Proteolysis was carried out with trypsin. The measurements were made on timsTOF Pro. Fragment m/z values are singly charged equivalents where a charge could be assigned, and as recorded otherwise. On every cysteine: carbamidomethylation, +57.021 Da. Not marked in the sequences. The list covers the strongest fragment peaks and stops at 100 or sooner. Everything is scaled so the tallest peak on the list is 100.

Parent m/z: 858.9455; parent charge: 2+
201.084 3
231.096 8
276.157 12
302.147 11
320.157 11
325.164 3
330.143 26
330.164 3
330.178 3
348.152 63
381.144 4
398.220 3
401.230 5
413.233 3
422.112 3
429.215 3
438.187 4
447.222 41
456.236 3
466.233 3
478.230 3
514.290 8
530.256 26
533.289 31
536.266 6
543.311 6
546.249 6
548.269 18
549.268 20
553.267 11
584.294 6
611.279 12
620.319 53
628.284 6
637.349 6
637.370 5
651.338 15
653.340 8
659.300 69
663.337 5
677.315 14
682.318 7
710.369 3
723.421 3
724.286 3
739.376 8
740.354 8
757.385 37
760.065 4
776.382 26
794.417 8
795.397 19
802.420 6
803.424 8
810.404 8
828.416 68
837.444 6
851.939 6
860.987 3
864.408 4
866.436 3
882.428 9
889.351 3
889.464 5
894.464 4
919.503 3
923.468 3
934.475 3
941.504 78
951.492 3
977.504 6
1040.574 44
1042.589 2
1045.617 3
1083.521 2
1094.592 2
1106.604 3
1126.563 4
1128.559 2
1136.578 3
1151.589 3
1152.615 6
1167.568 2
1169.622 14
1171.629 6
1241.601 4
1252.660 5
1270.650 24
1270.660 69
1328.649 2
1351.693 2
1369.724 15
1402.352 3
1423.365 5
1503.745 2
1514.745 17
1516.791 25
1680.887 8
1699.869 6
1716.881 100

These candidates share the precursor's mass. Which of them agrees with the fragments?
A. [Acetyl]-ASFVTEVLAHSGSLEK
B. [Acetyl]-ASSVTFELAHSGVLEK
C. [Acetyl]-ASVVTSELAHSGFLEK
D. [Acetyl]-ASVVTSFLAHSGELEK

A: [Acetyl]-ASFVTEVLAHSGSLEK. The number of matched b and y ions is 21 for A, 5 for B, 5 for C and 5 for D.

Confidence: 99%
What each peak is: 201.08 = b(2), 231.10 = int TE, 276.16 = y(2), 320.16 = a(3), 330.14 = b(3)-18, 330.16 = int VTE, 348.15 = b(3), 429.22 = b(4)-18, 447.22 = b(4), 530.26 = b(5)-18, 533.29 = y(5), 548.27 = b(5), 620.32 = y(6), 659.30 = b(6)-18, 677.32 = b(6), 739.38 = y(7)-18, 740.35 = y(7)-17, 757.39 = y(7), 776.38 = b(7), 802.42 = y(15)^2, 810.40 = y(8)-18, 828.42 = y(8), 889.46 = b(8), 941.50 = y(9), 1040.57 = y(10), 1151.59 = y(11)-18, 1169.62 = y(11), 1241.60 = b(12), 1252.66 = y(12)-18, 1270.66 = y(12), 1328.65 = b(13), 1369.72 = y(13), 1516.79 = y(14), 1716.88 = prec